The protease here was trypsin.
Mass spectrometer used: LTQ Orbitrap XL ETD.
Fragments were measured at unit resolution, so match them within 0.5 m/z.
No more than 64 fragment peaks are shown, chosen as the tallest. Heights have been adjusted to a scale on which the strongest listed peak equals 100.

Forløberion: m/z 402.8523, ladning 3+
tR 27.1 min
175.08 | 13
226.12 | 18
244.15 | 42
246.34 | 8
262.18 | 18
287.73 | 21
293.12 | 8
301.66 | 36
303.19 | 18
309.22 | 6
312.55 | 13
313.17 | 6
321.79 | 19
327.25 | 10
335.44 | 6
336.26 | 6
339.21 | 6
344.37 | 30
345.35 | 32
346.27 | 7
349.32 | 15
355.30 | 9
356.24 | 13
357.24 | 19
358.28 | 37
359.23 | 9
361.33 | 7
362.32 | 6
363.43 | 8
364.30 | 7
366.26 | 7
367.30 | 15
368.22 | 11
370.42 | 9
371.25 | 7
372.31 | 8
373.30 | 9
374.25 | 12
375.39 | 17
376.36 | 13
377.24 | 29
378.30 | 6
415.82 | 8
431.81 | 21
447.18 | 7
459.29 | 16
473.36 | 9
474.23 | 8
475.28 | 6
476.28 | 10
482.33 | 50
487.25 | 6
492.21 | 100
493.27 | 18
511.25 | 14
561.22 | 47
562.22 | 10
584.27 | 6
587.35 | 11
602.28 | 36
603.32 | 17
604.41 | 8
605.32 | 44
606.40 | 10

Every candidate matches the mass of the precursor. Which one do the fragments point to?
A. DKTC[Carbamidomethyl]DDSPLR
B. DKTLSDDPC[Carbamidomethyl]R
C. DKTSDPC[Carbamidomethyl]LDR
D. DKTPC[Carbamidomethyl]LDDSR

Answer: D, DKTPC[Carbamidomethyl]LDDSR.

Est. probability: 99%
Marked peaks: 175.08: y1 +R, 262.18: y2 +S, 377.24: y3 +D, 492.21: y4 +D, 605.32: y5 +L, 303.19: y5(2+), 431.81: y7(2+) +PC[Carbamidomethyl], 482.33: y8(2+) +T, 244.15: b2 +DK, 345.35: b3 +T, 602.28: b5 +PC[Carbamidomethyl], 301.66: b5(2+), 358.28: b6(2+) +L, 415.82: b7(2+) +D, 226.12: b2-H2O, 584.27: b5-H2O, 473.36: b8(2+) or y8-H2O(2+), 378.30: y3+i, 493.27: y4+i, 603.32: b5+i, 606.40: y5+i